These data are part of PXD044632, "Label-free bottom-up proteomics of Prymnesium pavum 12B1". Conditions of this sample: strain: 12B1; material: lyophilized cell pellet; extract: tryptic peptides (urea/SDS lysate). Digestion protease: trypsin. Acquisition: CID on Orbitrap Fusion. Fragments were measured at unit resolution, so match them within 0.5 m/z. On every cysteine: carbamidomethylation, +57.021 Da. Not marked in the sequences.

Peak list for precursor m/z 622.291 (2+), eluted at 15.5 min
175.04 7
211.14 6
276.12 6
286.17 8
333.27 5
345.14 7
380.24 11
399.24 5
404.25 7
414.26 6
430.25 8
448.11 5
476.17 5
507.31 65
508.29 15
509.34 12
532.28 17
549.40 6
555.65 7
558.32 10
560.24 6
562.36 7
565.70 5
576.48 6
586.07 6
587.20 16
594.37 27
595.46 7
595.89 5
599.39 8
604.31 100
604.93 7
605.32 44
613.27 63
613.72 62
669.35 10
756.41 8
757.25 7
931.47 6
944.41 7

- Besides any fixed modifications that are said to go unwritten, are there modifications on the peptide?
  No modifications to list.

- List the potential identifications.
  #1 EVGMASHGAASAR [0.99]

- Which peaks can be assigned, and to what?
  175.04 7 y1
211.14 6 b2-H2O
276.12 6 ?
286.17 8 b3
333.27 5 y3
345.14 7 ?
380.24 11 ?
399.24 5 b4-H2O
404.25 7 y4
414.26 6 y9(2+)
430.25 8 ?
448.11 5 ?
476.17 5 ?
507.31 65 ?
508.29 15 ?
509.34 12 ?
532.28 17 y6
549.40 6 ?
555.65 7 ?
558.32 10 ?
560.24 6 ?
562.36 7 ?
565.70 5 ?
576.48 6 ?
586.07 6 ?
587.20 16 ?
594.37 27 ?
595.46 7 ?
595.89 5 ?
599.39 8 ?
604.31 100 ?
604.93 7 ?
605.32 44 ?
613.27 63 p-H2O(2+)
613.72 62 ?
669.35 10 y7
756.41 8 y8
757.25 7 ?
931.47 6 ?
944.41 7 ?

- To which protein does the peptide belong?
  3-hydroxyacyl-[acyl-carrier-protein] dehydratase (AB1Y20_019445, A0AB34JR78), residues 1374 to 1386; number of other genes with the same peptide: 1.

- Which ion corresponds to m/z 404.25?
  The ion observed at m/z 404.25 is y4. It represents the last 4 residues (ASAR), charge 1+.